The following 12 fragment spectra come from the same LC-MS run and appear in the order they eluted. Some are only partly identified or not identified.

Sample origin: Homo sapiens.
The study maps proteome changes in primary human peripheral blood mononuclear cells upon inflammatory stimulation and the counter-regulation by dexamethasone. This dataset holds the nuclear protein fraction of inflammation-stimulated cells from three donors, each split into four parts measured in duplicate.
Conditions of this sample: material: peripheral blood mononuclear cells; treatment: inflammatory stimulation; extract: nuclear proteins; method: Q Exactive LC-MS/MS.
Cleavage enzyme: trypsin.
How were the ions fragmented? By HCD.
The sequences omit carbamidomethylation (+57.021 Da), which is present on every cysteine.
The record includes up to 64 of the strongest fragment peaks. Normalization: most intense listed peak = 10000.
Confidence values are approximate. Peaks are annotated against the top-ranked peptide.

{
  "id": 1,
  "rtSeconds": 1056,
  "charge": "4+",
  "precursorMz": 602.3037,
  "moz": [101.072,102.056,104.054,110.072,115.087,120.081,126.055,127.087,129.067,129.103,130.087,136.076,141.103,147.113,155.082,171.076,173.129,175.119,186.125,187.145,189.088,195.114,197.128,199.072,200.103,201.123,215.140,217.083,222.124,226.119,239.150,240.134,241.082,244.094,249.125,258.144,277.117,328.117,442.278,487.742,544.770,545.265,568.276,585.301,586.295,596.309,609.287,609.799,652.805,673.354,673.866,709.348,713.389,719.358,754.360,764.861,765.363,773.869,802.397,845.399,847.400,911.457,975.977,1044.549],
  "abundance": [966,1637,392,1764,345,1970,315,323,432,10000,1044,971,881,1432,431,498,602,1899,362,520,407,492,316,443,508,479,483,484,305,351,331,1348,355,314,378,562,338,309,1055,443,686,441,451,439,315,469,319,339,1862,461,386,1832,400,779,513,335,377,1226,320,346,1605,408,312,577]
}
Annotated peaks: y1 +R 175.119, y4 +PGL 442.278, y8++ 487.742, y9++ +N 544.770, y10++ +E 609.287, y11++ +S 652.805, y12++ +L 709.348, y13++ +E 773.869, y14++ +F 847.400, y15++ +K 911.457, y16++ +E 975.977, b5 585.301, b6 +K 713.389, y13-H2O++ 764.861, y13-NH3++ 765.363, b2-H2O 239.150, b2-NH3 240.134, b5-NH3 568.276, immonium Q 101.072, immonium E 102.056, immonium F 120.081
Candidate peptides:
  KQAQEKFELSENCSERPGLR (confidence 99%)
Intensity explained: 39%
Observed mass: 2405.186 Da

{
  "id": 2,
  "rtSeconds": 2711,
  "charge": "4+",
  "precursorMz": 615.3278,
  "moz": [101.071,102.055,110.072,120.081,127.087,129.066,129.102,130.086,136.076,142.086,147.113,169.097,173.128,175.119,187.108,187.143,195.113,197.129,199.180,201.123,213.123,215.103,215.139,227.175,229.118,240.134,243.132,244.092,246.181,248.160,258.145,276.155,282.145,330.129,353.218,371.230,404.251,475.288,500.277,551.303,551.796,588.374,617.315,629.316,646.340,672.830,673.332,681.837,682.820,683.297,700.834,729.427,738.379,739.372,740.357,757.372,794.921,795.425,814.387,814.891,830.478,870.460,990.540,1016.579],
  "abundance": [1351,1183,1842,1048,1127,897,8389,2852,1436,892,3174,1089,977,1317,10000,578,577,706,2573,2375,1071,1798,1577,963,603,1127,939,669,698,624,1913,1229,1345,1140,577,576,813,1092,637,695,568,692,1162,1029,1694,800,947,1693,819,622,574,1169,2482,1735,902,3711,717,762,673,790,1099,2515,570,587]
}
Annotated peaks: y1 +K 147.113, y2 +E 276.155, y3 +K 404.251, y4 +A 475.288, y5 +L 588.374, y8 +NCK 990.540, y10++ +DQ 617.315, y11++ +E 681.837, y12++ +L 738.379, y13++ +I 794.921, b3 +KLE 371.230, b4 +E 500.277, b5 +E 629.316, b6 +Q 757.372, b7 +I 870.460, y1-H2O 129.102, y1-NH3 130.086, y2-H2O 258.145, y11-H2O++ 672.830, y11-NH3++ 673.332, b3-H2O 353.218, b6-H2O 739.372, b6-NH3 740.357, immonium Q 101.071, immonium E 102.055, y13++ iso1 795.425
Candidate peptides:
  KLEEEQIILEDQNCKLAKEK (confidence 99%)
Intensity explained: 47%
Observed mass: 2457.282 Da

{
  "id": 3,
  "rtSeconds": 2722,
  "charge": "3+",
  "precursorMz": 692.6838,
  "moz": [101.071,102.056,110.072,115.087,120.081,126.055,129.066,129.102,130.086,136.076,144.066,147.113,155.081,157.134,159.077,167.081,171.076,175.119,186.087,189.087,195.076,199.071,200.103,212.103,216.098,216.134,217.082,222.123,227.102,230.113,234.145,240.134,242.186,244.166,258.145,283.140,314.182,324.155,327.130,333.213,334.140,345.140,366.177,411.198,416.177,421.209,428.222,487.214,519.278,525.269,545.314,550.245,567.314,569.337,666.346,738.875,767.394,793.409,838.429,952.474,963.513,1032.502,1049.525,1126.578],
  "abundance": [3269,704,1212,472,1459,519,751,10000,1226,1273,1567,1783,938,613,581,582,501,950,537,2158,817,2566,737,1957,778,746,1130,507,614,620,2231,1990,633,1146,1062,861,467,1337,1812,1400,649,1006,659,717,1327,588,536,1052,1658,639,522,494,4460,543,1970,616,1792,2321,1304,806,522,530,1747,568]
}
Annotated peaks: y1 +K 147.113, y2 +S 234.145, y3 +V 333.213, y5 +GE 519.278, y6 +F 666.346, y7 +T 767.394, y8 +A 838.429, y9 +N 952.474, y10 +P 1049.525, y10++ 525.269, y14++ 738.875, b2 +DT 217.082, b3 +Q 345.140, b4 +A 416.177, b5 +A 487.214, y1-H2O 129.102, y1-NH3 130.086, y2-H2O 216.134, y10-NH3 1032.502, b2-H2O 199.071, b3-H2O 327.130, a2 189.087, internal PNA 283.140, internal KGQ 314.182, internal FGE 334.140, internal KGQN 428.222, immonium Q 101.071, immonium E 102.056, immonium F 120.081
Candidate peptides:
  DTQAAIKGQNPNATFGEVSK (confidence 99%)
Intensity explained: 58%
Observed mass: 2075.030 Da

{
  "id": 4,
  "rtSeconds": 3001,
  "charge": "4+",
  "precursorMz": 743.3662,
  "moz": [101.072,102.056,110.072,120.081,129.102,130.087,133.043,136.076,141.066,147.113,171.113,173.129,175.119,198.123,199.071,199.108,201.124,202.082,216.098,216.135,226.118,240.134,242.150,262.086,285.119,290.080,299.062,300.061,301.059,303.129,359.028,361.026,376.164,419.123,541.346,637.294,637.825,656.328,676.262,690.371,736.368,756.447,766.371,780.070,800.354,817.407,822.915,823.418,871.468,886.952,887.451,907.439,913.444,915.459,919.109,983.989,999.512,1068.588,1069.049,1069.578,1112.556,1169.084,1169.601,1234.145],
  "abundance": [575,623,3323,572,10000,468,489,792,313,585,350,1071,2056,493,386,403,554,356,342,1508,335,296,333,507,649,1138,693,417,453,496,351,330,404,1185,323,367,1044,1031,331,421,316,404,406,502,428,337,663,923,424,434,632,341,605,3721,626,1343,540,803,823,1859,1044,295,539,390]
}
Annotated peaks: y1 +R 175.119, y11++ 637.825, y13++ +QE 766.371, y14++ +L 822.915, y15++ +Q 886.952, y16++ +G 915.459, y17++ +H 983.989, y17+++ 656.328, y19++ +GL 1069.049, y20++ +S 1112.556, y24+++ 919.109, b2 +SK 216.135, b3 +C 376.164, b2-H2O 198.123, b2-NH3 199.108, internal CEE 419.123, immonium Q 101.072, immonium E 102.056, immonium H 110.072, immonium C(cam) 133.043, y14++ iso1 823.418, y15++ iso1 887.451
Candidate peptides:
  SKCEELSGLHGQLQEARAENSQLTER (confidence 90%)
Intensity explained: 43%
Observed mass: 2969.436 Da

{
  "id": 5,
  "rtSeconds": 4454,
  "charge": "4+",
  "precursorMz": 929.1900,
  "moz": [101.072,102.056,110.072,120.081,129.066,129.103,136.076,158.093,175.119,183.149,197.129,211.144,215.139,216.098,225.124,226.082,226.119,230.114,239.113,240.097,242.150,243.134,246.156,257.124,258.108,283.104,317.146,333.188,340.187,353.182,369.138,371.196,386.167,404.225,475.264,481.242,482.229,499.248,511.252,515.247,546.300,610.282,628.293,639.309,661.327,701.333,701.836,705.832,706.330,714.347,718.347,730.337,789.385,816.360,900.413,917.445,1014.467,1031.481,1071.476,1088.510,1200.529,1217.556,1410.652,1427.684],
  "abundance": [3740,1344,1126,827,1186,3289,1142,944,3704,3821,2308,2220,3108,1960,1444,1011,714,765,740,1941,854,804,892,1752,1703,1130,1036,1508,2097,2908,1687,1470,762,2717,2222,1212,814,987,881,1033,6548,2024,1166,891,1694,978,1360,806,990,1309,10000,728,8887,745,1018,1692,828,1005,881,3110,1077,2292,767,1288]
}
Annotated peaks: y1 +R 175.119, y2 +A 246.156, y3 +S 333.188, y4 +A 404.225, y5 +A 475.264, y6 +A 546.300, y7 +D 661.327, y8 +G 718.347, y9 +A 789.385, y10 +Q 917.445, y11 +N 1031.481, y12 +G 1088.510, y13 +E 1217.556, y15 +PI 1427.684, y15++ 714.347, b2 +EI 243.134, b3 +Q 371.196, b4 +Q 499.248, b5 +E 628.293, y1-NH3 158.093, y10-NH3 900.413, y11-NH3 1014.467, y12-NH3 1071.476, y13-NH3 1200.529, b2-H2O 225.124, b3-H2O 353.182, b4-H2O 481.242, b4-NH3 482.229, b5-H2O 610.282, b13-H2O 1410.652, b13-H2O++ 705.832, b13-NH3++ 706.330, a1 102.056, a2 215.139, internal AG 129.066, internal PI-CO 183.149, internal PI 211.144, internal TN 216.098, internal AAS 230.114, internal QE-H2O 240.097, internal IQ 242.150, internal QQ 257.124, internal QE 258.108, internal TNT 317.146, internal PIE 340.187, internal QQE 386.167, internal PIEGN 511.252, internal PIEGNQ 639.309, immonium Q 101.072
Candidate peptides:
  EIQQELSSGRNEGQLNGETNTPIEGNQAGDAAASAR picked at isotope +1 (confidence 50%)
  EIQQELSSGRNEGQLN[+0.9840]GETNTPIEGNQAGDAAASAR (confidence 30%)
Either deamidation, or the instrument picked a heavier isotope.
Observed mass: 3712.731 Da (M+1 peak)

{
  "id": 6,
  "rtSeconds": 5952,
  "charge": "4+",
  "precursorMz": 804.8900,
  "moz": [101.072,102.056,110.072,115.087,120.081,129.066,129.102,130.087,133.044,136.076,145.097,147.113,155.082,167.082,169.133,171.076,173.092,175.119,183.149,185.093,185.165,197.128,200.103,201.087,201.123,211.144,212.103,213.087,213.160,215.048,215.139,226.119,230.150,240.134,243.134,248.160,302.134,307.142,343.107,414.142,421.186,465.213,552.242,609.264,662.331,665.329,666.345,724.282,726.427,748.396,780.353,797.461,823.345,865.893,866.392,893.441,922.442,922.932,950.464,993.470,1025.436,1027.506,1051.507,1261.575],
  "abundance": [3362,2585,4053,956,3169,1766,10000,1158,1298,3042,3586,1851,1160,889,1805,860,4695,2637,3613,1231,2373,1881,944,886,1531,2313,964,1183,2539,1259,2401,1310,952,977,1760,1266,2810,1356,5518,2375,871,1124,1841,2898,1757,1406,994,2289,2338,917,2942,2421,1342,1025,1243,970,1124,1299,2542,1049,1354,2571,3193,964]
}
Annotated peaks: y1 +K 147.113, y2 +C 307.142, y3 +N 421.186, y5 +ST 609.264, y6 +N[+0.9840] 724.282, y11 1261.575, y16++ 865.893, y17++ +I 922.442, y19++ +PI 1027.506, b2 +TA 173.092, b3 +E 302.134, y1-H2O 129.102, y1-NH3 130.087, b2-H2O 155.082, a2 145.097, immonium E 102.056, immonium H 110.072, immonium C(cam) 133.044, y16++ iso1 866.392
Candidate peptides:
  TAELSGSSSTLEPIISSSAHHVTTVN[+0.9840]STNCK (confidence 90%)
Intensity explained: 36%
Observed mass: 3215.531 Da

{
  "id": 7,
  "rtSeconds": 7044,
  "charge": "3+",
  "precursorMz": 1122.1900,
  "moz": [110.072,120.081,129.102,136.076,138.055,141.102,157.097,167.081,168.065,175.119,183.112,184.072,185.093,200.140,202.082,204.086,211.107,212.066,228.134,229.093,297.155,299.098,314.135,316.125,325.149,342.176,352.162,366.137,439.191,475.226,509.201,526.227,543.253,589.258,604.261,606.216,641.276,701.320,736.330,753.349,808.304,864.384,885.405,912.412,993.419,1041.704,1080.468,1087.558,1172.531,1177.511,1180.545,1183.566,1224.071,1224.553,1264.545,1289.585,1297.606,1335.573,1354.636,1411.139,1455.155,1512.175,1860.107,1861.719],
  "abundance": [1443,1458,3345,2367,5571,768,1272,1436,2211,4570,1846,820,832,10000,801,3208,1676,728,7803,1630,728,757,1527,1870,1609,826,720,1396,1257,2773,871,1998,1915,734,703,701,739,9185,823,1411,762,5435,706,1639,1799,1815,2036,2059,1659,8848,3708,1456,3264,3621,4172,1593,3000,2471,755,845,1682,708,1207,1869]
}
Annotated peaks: y1 +R 175.119, y4 +NGE 475.226, y5 +E 604.261, y6 +P 701.320, y7 +Y 864.384, y8 +E 993.419, y9 +S 1080.468, y10 +P 1177.511, y10++ 589.258, y11 +S 1264.545, y12 +A 1335.573, y21++ 1180.545, y22++ +S 1224.071, y23++ +F 1297.606, y25++ +NL 1411.139, b2 +NL 228.134, b3 +N 342.176, b5 +NS 543.253, b2-NH3 211.107, b3-NH3 325.149, b4-NH3 439.191, b5-NH3 526.227, b7-NH3 753.349, b11-NH3 1183.566, a2 200.140, internal SP-CO 157.097, internal SP-H2O 167.081, internal NS-H2O 184.072, internal SP 185.093, internal NS 202.082, internal NN 229.093, internal PSE 314.135, internal NNS 316.125, immonium F 120.081, immonium Y 136.076
Candidate peptides:
  NLNNSNLFSPVNRDSENLASPSEYPENGER picked at isotope +1 (confidence 85%)
Intensity explained: 68%
Observed mass: 3363.548 Da (M+1 peak)

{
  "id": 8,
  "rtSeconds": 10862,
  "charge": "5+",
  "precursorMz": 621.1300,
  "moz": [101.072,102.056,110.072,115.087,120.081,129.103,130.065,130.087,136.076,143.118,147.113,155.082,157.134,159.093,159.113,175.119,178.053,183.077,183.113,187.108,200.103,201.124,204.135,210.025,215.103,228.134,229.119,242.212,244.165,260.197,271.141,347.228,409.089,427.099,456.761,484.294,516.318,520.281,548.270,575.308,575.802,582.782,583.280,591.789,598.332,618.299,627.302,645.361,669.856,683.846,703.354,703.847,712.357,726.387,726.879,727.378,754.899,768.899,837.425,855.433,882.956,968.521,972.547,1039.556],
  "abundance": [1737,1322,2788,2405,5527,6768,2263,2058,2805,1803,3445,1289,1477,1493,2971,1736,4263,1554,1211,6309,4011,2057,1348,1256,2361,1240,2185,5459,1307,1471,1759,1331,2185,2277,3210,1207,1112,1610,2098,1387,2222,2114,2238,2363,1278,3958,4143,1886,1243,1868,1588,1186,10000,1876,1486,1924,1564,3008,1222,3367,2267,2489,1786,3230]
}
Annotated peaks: y1 +K 147.113, y2 +L 260.197, y3 +S 347.228, y4 +H 484.294, y5 +N 598.332, y6 +Q 726.387, y7 +E 855.433, y8 +L 968.521, y9 +A 1039.556, y9++ 520.281, y13++ 726.879, b2 +SV 187.108, b9++ 548.270, b10++ +S 591.789, b11++ +A 627.302, b12++ +L 683.846, b13++ +G 712.357, b14++ +L 768.899, b16++ +LD 882.956, y1-H2O 129.103, y1-NH3 130.087, y7-H2O 837.425, y10-H2O++ 575.308, y10-NH3++ 575.802, b10-H2O++ 582.782, b10-NH3++ 583.280, b11-H2O++ 618.299, b13-H2O++ 703.354, b13-NH3++ 703.847, a2 159.113, internal SL-H2O 183.113, internal AQ 200.103, internal SL 201.124, internal DV 215.103, internal LD 229.119, internal AQA 271.141, immonium Q 101.072, immonium E 102.056, immonium H 110.072, immonium W 159.093, y13++ iso1 727.378
Candidate peptides:
  SVVWDRNHTSALGLLDVAQALEQNHSLK (confidence 99%)
Intensity explained: 67%
Observed mass: 3100.614 Da

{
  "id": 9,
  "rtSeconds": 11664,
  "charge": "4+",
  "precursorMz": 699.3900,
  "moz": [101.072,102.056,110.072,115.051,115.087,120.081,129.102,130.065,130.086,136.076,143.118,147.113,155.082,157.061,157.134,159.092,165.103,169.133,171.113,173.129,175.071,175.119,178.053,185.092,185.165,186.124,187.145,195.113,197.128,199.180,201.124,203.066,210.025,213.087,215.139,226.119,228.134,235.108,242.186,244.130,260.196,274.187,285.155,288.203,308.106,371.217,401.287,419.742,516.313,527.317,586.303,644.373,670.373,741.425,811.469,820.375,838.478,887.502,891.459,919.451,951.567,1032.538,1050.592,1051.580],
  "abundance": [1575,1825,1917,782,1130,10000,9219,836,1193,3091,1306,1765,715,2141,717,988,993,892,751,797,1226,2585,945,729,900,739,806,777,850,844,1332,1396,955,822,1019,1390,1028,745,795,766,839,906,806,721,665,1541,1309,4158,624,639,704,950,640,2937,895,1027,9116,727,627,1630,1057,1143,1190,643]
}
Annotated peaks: y1 +R 175.119, y2 +L 288.203, y3 +I 401.287, y4 +D 516.313, y5 +Q 644.373, y6 +P 741.425, y6++ 371.217, y7 +P 838.478, y7++ 419.742, y8 +I 951.567, b9 919.451, b10 +L 1032.538, b6-H2O 586.303, a2 115.087, a9 891.459, internal IG-CO 143.118, internal IG 171.113, internal GK 186.124, internal PP 195.113, internal PQ 226.119, internal KL 242.186, internal DK 244.130, immonium Q 101.072, immonium E 102.056, immonium F 120.081
Candidate peptides:
  AAFGKESEVLIGN[+0.9840]LGDKLIPPQDILR (confidence 85%)
Intensity explained: 51%
Observed mass: 2793.531 Da

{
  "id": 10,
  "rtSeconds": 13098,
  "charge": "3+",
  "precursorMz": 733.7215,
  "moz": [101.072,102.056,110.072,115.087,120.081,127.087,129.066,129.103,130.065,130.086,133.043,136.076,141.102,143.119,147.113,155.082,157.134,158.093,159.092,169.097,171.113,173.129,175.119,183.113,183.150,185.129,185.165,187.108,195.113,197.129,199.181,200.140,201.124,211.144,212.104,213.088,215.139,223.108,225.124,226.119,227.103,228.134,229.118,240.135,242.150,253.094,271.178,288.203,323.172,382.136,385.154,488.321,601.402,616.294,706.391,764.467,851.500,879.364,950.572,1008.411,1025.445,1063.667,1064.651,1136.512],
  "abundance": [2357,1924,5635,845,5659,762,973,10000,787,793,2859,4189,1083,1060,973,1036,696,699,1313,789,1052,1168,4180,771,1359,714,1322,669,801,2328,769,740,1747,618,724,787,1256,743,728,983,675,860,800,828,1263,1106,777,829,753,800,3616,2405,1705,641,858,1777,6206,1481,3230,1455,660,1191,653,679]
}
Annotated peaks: y1 +R 175.119, y2 +L 288.203, y4 +SL 488.321, y5 +L 601.402, y6 +Y 764.467, y7 +S 851.500, y8 +V 950.572, y9 +L 1063.667, b2 +[-17.0265]-QL 225.124, b3 +C 385.154, b7 879.364, b8 +E 1008.411, b9 +K 1136.512, y1-NH3 158.093, y2-NH3 271.178, b10-H2O++ 616.294, a2 197.129, internal VS-H2O 169.097, internal LS-CO 173.129, internal LS-H2O 183.113, internal VS 187.108, internal LS 201.124, internal HD 253.094, internal EHD 382.136, immonium Q 101.072, immonium E 102.056, immonium H 110.072, immonium C(cam) 133.043, immonium Y 136.076
Candidate peptides:
  [-17.0265]-QLCLEHDEKLVSYLSLLR (confidence 99%)
Intensity explained: 56%
Observed mass: 2198.143 Da

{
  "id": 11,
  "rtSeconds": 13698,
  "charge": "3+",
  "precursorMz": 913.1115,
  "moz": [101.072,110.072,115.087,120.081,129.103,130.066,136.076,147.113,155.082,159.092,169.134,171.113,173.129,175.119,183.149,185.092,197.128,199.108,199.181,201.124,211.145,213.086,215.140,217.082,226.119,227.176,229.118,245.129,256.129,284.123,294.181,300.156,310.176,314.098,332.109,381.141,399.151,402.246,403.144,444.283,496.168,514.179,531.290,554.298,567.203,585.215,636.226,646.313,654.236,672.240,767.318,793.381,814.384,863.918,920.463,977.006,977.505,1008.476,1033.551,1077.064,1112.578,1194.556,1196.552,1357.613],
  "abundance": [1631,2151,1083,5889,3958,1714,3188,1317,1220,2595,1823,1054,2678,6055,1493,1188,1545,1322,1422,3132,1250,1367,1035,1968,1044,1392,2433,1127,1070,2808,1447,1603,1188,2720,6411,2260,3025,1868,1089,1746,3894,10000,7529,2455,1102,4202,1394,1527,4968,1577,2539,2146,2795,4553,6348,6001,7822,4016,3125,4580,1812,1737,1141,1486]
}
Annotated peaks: y1 +R 175.119, y3 +NI 402.246, y4 +E 531.290, y5 +D 646.313, y6 +F 793.381, y8 +SQ 1008.476, y9 +W 1194.556, y10 +Y 1357.613, y12++ +NR 814.384, y13++ +V 863.918, y14++ +I 920.463, y15++ +L 977.006, y16++ +L 1033.551, y17++ +S 1077.064, y18++ +A 1112.578, b3 +[-17.0265]-QAT 284.123, b4 +D 399.151, b5 +D 514.179, b6 +A 585.215, b7 +S 672.240, b4-H2O 381.141, b5-H2O 496.168, b6-H2O 567.203, b7-H2O 654.236, b8-H2O 767.318, a2 155.082, a3 256.129, internal SL-CO 173.129, internal LL-CO 199.181, internal SL 201.124, internal TD 217.082, internal LL 227.176, internal TDD-H2O 314.098, internal TDD 332.109, internal ATDD 403.144, immonium Q 101.072, immonium F 120.081, immonium Y 136.076, immonium W 159.092, y15++ iso1 977.505
Candidate peptides:
  [-17.0265]-QATDDASLLIVNRYWSQFDENIR (confidence 99%)
Intensity explained: 78%
Observed mass: 2736.313 Da

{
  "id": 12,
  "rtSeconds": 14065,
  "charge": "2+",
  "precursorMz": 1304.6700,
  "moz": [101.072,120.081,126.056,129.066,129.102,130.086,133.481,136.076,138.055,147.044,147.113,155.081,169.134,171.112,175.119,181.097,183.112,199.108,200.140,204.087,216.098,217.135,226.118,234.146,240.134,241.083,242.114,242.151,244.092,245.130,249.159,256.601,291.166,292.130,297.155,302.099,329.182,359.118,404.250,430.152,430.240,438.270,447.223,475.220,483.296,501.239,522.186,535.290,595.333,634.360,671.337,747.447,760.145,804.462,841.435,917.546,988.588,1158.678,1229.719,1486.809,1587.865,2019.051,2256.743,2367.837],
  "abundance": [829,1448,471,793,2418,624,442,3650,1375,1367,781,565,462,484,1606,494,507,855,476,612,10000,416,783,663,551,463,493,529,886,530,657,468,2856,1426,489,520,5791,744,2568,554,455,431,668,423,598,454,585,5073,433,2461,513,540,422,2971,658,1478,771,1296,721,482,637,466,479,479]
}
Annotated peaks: y1 +K 147.113, y2 +S 234.146, y3 +G 291.166, y4 +L 404.250, y5 +M 535.290, y6 +V 634.360, y7 +L 747.447, y8 +G 804.462, y9 +L 917.546, y10 +A 988.588, y12 +GL 1158.678, y13 +A 1229.719, y16 +GEA 1486.809, y17 +T 1587.865, b2 +TN 216.098, b3 +L 329.182, y1-H2O 129.102, y1-NH3 130.086, b4-NH3 475.220, internal AG 129.066, internal AV 171.112, internal ML-CO 217.135, internal AGL 242.151, internal QD 244.092, internal ML 245.130, internal YQ 292.130, internal DDA 302.099, internal QDD 359.118, internal YQDD 522.186, immonium Q 101.072, immonium Y 136.076
Candidate peptides:
  TNLYQDDAVTGEAAGLALGLVMLGSK picked at isotope +1 (confidence 90%)
Intensity explained: 72%
Observed mass: 2607.325 Da (M+1 peak)